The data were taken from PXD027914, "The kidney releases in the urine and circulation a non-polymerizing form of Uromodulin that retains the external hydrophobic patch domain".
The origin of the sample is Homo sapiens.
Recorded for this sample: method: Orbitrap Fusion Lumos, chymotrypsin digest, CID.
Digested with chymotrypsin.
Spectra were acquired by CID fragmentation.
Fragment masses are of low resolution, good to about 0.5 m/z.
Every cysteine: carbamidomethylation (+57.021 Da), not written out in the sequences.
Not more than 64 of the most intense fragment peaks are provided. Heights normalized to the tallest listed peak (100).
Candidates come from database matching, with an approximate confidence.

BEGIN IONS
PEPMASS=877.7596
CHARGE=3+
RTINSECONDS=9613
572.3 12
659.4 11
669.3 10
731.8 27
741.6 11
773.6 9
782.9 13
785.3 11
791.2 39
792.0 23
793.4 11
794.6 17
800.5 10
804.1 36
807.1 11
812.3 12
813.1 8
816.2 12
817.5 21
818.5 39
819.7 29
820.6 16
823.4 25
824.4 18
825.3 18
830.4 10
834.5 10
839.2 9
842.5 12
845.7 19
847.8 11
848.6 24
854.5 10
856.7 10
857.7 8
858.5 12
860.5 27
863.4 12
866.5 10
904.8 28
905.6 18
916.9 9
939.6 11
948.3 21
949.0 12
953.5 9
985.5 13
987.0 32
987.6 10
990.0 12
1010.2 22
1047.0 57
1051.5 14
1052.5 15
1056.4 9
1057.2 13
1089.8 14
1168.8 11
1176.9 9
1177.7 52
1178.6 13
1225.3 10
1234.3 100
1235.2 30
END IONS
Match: GTGSMTGILGYDTVQVGGISDTNQIF (60%); none of these (40%)
Observed mass: 2630.257 Da
Peak identities: {"b15^2": 741.6, "b16^2": 791.2, "b9": 818.5, "b19^2": 904.8, "b20^2": 948.3, "b22-H2O^2": 1047.0, "y10": 1051.5}